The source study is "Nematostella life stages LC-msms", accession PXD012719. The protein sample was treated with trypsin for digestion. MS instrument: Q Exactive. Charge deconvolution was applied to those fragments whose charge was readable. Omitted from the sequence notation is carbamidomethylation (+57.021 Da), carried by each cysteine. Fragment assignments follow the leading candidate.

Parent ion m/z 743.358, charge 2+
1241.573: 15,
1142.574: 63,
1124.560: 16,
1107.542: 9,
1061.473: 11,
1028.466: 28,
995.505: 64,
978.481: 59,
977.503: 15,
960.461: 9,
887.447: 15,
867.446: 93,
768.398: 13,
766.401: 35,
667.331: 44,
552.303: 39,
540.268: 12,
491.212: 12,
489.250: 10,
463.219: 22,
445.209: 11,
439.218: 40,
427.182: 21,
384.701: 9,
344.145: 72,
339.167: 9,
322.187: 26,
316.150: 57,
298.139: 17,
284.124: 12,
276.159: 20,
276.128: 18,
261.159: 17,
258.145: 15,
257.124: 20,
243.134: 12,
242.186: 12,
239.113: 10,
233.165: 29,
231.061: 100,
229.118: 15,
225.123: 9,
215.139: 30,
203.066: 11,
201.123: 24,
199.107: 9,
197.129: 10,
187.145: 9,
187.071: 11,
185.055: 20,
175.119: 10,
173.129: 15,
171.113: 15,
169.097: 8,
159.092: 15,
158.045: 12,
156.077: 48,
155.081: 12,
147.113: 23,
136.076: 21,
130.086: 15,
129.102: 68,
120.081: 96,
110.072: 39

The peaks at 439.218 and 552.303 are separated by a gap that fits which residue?
Gap: 113.085 | Match: leucine or isoleucine (L/I) | Residue mass: 113.084

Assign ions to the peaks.
147.113: y1+
276.159: y2+
439.218: y3+
552.303: y4+
667.331: y5+
766.401: y6+
867.446: y7+
995.505: y8+
1142.574: y9+
231.061: b2+
344.145: b3+
491.212: b4+
129.102: y1-H2O+
130.086: y1-NH3+
258.145: y2-H2O+
977.503: y8-H2O+
978.481: y8-NH3+
489.250: y8-H2O++
1124.560: y9-H2O+
203.066: a2+
316.150: a3+
463.219: a4+
173.129: internal TV-CO
201.123: internal TV
229.118: internal DL
233.165: internal LF-CO
261.159: internal LF
120.081: imm(F)
136.076: imm(Y)

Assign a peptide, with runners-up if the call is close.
{"N[Deamidated]DLFQTVDLYEK": 0.98}

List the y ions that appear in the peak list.
y1, y2, y3, y4, y5, y6, y7, y8 and y9.

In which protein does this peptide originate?
Calponin-homology (CH) domain-containing protein (NEMVEDRAFT_v1g88915, A7RPB8), residues 104 to 115.